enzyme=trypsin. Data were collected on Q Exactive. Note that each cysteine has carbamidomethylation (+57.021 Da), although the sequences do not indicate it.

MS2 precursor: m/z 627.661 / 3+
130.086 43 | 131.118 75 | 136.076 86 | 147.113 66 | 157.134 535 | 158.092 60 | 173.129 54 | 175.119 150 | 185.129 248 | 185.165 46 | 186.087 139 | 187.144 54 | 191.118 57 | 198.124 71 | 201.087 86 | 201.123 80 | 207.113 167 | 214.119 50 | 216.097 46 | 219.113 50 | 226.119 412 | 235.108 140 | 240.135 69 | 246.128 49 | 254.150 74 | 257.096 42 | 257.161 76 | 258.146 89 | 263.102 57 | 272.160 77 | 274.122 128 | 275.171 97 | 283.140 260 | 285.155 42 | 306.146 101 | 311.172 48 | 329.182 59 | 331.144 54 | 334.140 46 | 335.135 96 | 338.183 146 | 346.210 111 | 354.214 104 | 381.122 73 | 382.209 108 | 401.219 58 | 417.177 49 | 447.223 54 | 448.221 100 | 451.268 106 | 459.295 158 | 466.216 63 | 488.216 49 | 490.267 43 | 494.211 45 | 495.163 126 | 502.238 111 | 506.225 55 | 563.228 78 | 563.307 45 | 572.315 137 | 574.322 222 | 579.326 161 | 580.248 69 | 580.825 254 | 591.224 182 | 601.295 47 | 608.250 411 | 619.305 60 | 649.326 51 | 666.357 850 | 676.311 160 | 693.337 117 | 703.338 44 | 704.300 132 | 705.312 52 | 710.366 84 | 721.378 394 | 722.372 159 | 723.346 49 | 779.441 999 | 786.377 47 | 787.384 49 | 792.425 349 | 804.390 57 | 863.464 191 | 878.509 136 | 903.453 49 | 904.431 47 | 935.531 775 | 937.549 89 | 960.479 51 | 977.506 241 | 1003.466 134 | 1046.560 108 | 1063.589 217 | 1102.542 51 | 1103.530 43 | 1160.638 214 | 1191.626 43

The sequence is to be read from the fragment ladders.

Neutral precursor mass: 1879.961 Da, from m/z 627.661 at charge 3+.

From the C-terminus, the y series, with water plus one proton (19.018) as its origin:
y1 175.119: +156.101 = R
y2 338.183: +163.064 = Y
y3 451.268: +113.085 = L/I
y4 579.326: +128.058 = Q
y5 666.357: +87.031 = S
y6 779.441: +113.084 = L/I
y7 878.509: +99.068 = V
y8 935.531: +57.022 = G
y9 1063.589: +128.058 = Q
y10 1160.638: +97.049 = P
Delta (MH+ - last y): 720.33 = a gap that this step does not resolve

For the b series, read from the N-terminus and start from a proton (1.007):
b2 274.122: +273.115 = a gap that fits C(+57.02) + L/I, or S + W (order open)
b3 331.144: +57.022 = G
b4 494.211: +163.067 = Y
b5 608.250: +114.039 = N
b ion 1003.466: +395.216 = a gap that this step does not resolve
b ion 1102.542: +99.076 = V

Between the cleavages of b 608.250 and y 1160.638, by the precursor mass: 113.09 = L/I

That gives [273.115 Da]GYNLPQGVLSQLYR; these steps do not settle the rest. Read L as L or I.

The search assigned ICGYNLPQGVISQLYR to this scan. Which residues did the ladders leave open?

IC(+57.02) accounts for the 273.115 gap (calc. 273.115).
Its calculated mass is 1879.961 Da, and the precursor gives 1879.961.

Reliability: 0.99
Peak annotations:
m/z 175.119: y1+
m/z 338.183: y2+
m/z 451.268: y3+
m/z 579.326: y4+
m/z 666.357: y5+
m/z 779.441: y6+
m/z 878.509: y7+
m/z 935.531: y8+
m/z 1063.589: y9+
m/z 1160.638: y10+
m/z 580.825: y10++
m/z 274.122: b2+
m/z 331.144: b3+
m/z 494.211: b4+
m/z 608.250: b5+
m/z 1003.466: b9+
m/z 1102.542: b10+
m/z 158.092: y1-NH3+
m/z 649.326: y5-NH3+
m/z 1046.560: y9-NH3+
m/z 572.315: y10-NH3++
m/z 591.224: b5-NH3+
m/z 246.128: a2+
m/z 466.216: a4+
m/z 173.129: internal IS-CO
m/z 186.087: internal QG
m/z 198.124: internal PQ-CO
m/z 201.123: internal IS
m/z 216.097: internal SQ
m/z 226.119: internal PQ
m/z 283.140: internal PQG
m/z 285.155: internal QGV
m/z 311.172: internal ISQ-H2O
m/z 329.182: internal ISQ
m/z 335.135: internal GYN
m/z 381.122: internal CGY
m/z 382.209: internal PQGV
m/z 448.221: internal GYNL
m/z 495.163: internal CGYN
m/z 136.076: Imm-Y
Likely co-fragmented peptide: ALSFAEANVNAAFDLAQK/3 at m/z 627.32, with y1+ 147.113, b2+ 185.129, b3+ 272.160, y2+ 275.171, y3+ 346.210, y4+ 459.295, b5+ 490.267, y5+ 574.322, b6+ 619.305, y7+ 792.425, b8+ 804.390, y8+ 863.464, b9+ 903.453, y9+ 977.506